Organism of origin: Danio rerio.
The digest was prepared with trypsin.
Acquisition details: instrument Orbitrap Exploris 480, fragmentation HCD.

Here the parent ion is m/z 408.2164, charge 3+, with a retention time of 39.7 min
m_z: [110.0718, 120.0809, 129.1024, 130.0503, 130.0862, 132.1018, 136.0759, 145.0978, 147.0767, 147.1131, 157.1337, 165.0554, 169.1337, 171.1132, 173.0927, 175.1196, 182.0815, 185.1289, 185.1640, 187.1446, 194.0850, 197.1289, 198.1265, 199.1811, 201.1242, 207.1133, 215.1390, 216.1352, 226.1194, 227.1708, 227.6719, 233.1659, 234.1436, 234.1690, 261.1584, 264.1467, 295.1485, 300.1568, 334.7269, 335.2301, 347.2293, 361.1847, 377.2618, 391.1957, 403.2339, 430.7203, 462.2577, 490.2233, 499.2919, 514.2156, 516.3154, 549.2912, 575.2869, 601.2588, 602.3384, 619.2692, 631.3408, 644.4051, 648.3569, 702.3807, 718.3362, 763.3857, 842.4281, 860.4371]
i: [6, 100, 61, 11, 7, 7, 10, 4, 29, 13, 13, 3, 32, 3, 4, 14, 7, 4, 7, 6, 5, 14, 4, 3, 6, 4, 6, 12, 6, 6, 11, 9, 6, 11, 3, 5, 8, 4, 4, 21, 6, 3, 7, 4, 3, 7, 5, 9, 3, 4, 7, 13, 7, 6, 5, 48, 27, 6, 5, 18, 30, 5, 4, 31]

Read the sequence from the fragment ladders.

The precursor ion (m/z 408.2164, charge 3+) has a neutral mass of 1221.627 Da.

Take water plus a proton (19.018) as the start and read the y series from the C-terminus:
y1 147.1131: +128.0953 = K
y2 234.1436: +87.0305 = S
y3 347.2293: +113.0857 = L/I
y4 462.2577: +115.0284 = D
y5 549.2912: +87.0335 = S
y6 648.3569: +99.0657 = V
y7 763.3857: +115.0288 = D
y8 860.4371: +97.0514 = P
From the last y ion to the intact peptide (MH+): 362.20 = residues left unassigned

What the steps support is <362.20>PDVSDLSK; they leave the rest open. I and L are not distinguished.

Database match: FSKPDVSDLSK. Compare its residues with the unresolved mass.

The gap of 362.20 is FSK, calculated 362.195.
Whole peptide: calculated 1221.624 Da, measured 1221.627.

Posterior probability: 99%
Peak labels: 147.1131 -> y1; 234.1436 -> y2; 347.2293 -> y3; 462.2577 -> y4; 549.2912 -> y5; 648.3569 -> y6; 763.3857 -> y7; 860.4371 -> y8; 430.7203 -> y8^2; 575.2869 -> b5; 129.1024 -> y1-H2O; 130.0862 -> y1-NH3; 216.1352 -> y2-H2O; 842.4281 -> y8-H2O; 207.1133 -> a2; 514.2156 -> int PDVSD; 120.0809 -> imm F